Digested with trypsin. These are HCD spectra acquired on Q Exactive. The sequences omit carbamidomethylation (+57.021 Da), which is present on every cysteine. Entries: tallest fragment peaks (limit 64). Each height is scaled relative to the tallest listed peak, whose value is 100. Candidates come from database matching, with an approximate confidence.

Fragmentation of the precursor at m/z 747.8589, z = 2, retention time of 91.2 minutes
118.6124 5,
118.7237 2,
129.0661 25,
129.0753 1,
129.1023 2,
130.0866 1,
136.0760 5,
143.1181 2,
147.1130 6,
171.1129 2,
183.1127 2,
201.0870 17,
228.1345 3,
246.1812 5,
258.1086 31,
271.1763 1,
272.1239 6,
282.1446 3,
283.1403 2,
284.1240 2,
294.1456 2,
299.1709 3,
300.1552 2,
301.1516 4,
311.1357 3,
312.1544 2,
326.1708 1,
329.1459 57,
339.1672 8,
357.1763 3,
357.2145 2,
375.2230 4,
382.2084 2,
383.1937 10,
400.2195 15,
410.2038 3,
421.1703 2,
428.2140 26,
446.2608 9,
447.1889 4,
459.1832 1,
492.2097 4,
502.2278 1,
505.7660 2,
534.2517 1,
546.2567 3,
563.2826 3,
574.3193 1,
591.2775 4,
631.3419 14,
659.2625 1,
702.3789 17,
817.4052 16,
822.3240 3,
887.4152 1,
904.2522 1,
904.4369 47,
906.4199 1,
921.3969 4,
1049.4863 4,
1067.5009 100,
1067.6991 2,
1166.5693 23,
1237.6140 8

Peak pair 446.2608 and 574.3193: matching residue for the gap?
Here the gap is 128.0585, a match for glutamine (Q) with its residue mass of 128.0586.

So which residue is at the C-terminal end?
Lysine (K)

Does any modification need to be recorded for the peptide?
No reportable modification.

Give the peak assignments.
y1 +K = 147.11; y2 +V = 246.18; y3 +E = 375.22; y4 +A = 446.26; y5 +Q = 574.32; y6 +G = 631.34; y7 +A = 702.38; y8 +D = 817.41; y9 +S = 904.44; y10 +Y = 1067.50; y10²⁺ = 534.25; y11 +V = 1166.57; y12 +A = 1237.61; b2 +GA = 129.07; b3 +E = 258.11; b4 +A = 329.15; b5 +V = 428.21; b6 +Y = 591.28; b10 = 921.40; y1-H2O = 129.10; y1-NH3 = 130.09; y3-H2O = 357.21; y9-NH3 = 887.42; y10-H2O = 1049.49; b4-H2O = 311.14; b5-H2O = 410.20; a4 = 301.15; a5 = 400.22; a6 = 563.28; int AV-CO = 143.12; int AV = 171.11; int AE = 201.09; int AEA = 272.12; int EAV-H2O = 282.14; int EAV = 300.16; Imm-Y = 136.08

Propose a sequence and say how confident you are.
GAEAVYSDAGQAEVK
Estimated confidence: very strong, 99%

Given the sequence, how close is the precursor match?
Calc. m/z 747.8572, error +2.3 ppm.